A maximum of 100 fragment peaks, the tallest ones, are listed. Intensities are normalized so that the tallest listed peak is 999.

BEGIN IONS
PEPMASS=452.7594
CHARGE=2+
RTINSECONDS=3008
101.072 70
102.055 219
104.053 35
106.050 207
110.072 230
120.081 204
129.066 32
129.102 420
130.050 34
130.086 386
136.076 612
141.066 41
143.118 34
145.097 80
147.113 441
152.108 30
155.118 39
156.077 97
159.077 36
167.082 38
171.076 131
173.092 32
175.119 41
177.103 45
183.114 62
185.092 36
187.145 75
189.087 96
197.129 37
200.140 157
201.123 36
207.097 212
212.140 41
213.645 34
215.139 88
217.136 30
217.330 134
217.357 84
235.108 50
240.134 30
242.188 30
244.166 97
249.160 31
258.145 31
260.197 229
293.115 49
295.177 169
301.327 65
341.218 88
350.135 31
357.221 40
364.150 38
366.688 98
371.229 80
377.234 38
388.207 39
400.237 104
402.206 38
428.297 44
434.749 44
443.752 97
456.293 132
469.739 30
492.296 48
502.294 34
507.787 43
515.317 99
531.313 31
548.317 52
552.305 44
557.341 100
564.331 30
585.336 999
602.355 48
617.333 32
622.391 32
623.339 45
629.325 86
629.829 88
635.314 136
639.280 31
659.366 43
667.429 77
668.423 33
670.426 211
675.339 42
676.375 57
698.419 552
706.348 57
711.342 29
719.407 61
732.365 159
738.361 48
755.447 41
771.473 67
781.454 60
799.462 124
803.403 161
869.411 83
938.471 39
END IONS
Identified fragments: 106.050 is y1, 207.097 is y2, 635.314 is y6, 357.221 is b3, 456.293 is b4, 585.336 is b5, 698.419 is b6, 799.462 is b7, 400.237 is b7^2+, 189.087 is y2-18, 781.454 is b7-18, 428.297 is a4, 557.341 is a5, 670.426 is a6, 771.473 is a7, 443.752 is p-18^2+, 102.055 is Imm-E
What it could be:
* RLSVELTS	high
Calculated monoisotopic mass: 903.5025 Da
Intensity explained: 33%
Bond coverage: 6 of 7
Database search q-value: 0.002
Protein match: Catenin beta-1 (Ctnnb1, Q02248)
Species: Mus musculus

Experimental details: The biological material was derived from Mus musculus. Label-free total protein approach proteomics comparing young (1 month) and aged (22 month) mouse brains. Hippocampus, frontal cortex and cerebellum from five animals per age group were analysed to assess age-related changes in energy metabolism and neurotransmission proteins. The sample: strain: C57BL/10J; extract: SDS lysate, MED FASP LysC and trypsin digest. Proteolysis was carried out with trypsin. Spectra were acquired by HCD fragmentation; the instrument was Q Exactive HF.